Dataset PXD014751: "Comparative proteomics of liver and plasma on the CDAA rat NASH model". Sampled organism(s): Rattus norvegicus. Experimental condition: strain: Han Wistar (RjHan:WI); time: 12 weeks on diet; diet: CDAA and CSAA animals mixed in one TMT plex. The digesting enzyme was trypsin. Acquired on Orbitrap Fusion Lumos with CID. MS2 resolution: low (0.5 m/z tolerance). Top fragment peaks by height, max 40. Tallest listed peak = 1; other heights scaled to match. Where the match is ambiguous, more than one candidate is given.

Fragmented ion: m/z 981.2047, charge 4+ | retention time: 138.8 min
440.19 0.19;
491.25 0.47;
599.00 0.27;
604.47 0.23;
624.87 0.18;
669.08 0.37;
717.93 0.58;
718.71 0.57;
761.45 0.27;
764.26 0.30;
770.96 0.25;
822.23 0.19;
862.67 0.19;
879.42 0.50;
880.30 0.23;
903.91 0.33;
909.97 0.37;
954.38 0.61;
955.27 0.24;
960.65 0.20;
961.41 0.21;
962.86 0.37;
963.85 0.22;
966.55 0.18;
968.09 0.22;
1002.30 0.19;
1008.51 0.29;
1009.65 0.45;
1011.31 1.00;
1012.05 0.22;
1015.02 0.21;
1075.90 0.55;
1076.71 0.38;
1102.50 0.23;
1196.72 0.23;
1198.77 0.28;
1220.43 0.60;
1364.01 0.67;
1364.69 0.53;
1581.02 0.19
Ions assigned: 491.25 [y2 +DK[TMT6plex]], 604.47 [y3 +I], 764.26 [y4 +C[Carbamidomethyl]], 879.42 [y5 +D], 440.19 [y5(2+)], 1008.51 [y6 +E], 1196.72 [y8 +ST], 599.00 [y8(2+)], 624.87 [b6(2+)], 717.93 [b8(2+) +SV], 761.45 [b9(2+) +S], 954.38 [b13(2+)], 1011.31 [b14(2+) +I], 1075.90 [b15(2+) +E], 1220.43 [b17(2+) +C[Carbamidomethyl]E], 1364.01 [b20(2+) +SAE], 1002.30 [b14-18(2+) or b14-17(2+)], 880.30 [y5 isotope]
Candidate: [TMT6plex]-AK[TMT6plex]C[Carbamidomethyl]DEWSVSSNGQIEC[Carbamidomethyl]ESAESTEDC[Carbamidomethyl]IDK[TMT6plex]
Probability correct: 90%
PTMs: a TMT 6/10/11-plex tag on the N-terminus, a TMT 6/10/11-plex tag on K2, carbamidomethylation on C3, carbamidomethylation on C16, carbamidomethylation on C25 and a TMT 6/10/11-plex tag on K28 | Monoisotopic mass: 3920.7959 Da | Precursor error: -1.6 ppm | Matched intensity: 53% | Cleavages seen: 13 of 27 | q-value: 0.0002